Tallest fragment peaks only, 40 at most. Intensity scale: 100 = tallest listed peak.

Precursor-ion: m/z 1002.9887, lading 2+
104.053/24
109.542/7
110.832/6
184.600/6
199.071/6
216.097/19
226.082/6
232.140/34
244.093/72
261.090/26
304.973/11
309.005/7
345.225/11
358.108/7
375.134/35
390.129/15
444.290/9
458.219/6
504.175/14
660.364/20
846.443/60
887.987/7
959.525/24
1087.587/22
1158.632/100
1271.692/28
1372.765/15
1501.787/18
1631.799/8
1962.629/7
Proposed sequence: NEMEETIAQIWSEVLGR
Confidence in the match: 99%
Modified residues: none
Elemental formula: C86H137N23O30S
Monoisotopic mass: 2003.9622 Da
Precursor error: +0.3 ppm
Intensity explained: 89%
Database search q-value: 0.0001
Protein: Surfactin synthase subunit 3 (srfAC, Q08787)
Residues the ladder does not order: N1-E2, S12-E13, G16-R17
Assigned peaks: 104.053: Imm-M | 216.097: a_2 | 226.082: b_2-H2O | 232.140: y_2 | 244.093: b_2 | 261.090: internal EM | 345.225: y_3 | 358.108: b_3-NH3 | 375.134: b_3 | 390.129: internal EME | 444.290: y_4 | 504.175: b_4 | 660.364: y_6 | 846.443: y_7 | 959.525: y_8 | 1087.587: y_9 | 1158.632: y_10 | 1271.692: y_11 | 1372.765: y_12 | 1501.787: y_13

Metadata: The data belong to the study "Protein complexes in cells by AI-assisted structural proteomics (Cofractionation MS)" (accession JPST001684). The sample is from Bacillus subtilis subsp. subtilis str. 168. Conditions of this sample: strain: 168. The protease here was trypsin. Acquired on Q Exactive.